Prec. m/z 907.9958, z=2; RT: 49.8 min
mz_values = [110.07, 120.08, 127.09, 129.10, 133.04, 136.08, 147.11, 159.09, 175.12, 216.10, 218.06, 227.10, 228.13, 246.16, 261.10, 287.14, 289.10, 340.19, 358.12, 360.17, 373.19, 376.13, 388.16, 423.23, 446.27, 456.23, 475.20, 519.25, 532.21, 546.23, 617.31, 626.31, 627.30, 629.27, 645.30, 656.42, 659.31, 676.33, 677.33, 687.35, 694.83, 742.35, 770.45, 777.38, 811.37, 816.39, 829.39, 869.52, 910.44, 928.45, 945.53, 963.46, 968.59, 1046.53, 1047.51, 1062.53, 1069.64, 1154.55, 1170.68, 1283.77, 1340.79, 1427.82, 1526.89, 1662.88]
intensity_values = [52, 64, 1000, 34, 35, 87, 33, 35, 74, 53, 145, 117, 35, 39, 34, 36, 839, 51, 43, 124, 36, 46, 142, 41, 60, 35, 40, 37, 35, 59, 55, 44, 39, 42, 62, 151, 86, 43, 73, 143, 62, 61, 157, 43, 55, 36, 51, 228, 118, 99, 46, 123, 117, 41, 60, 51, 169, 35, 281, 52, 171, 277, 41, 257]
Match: C(+57.02)GAVSGLTTVVNPISLAR
Reliability: 99%
Chemical formula: C77H135N23O25S | Theoretical neutral mass: 1813.9720 Da | Precursor mass error: +2.8 ppm | Explained intensity: 51% | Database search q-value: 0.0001
Ion assignments: 175.12 (y1) | 246.16 (y2) | 446.27 (y4) | 656.42 (y6) | 770.45 (y7) | 869.52 (y8) | 968.59 (y9) | 1069.64 (y10) | 1170.68 (y11) | 1283.77 (y12) | 1340.79 (y13) | 1427.82 (y14) | 1526.89 (y15) | 218.06 (b2) | 289.10 (b3) | 388.16 (b4) | 475.20 (b5) | 532.21 (b6) | 645.30 (b7) | 829.39 (b9-H2O) | 928.45 (b10-H2O) | 133.04 (a1) | 261.10 (a3) | 360.17 (a4) | 617.31 (a7) | 228.13 (int GAV)

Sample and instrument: The analysed material came from Arabidopsis thaliana. Recorded for this sample: material: anthers; time: flower stage 12-15; genotype: QQS overexpression (35S:QQS-Flag); extract: anti-FLAG immunoprecipitation. Enzyme: trypsin. The fragmentation method was HCD, and the measurements were made on LTQ.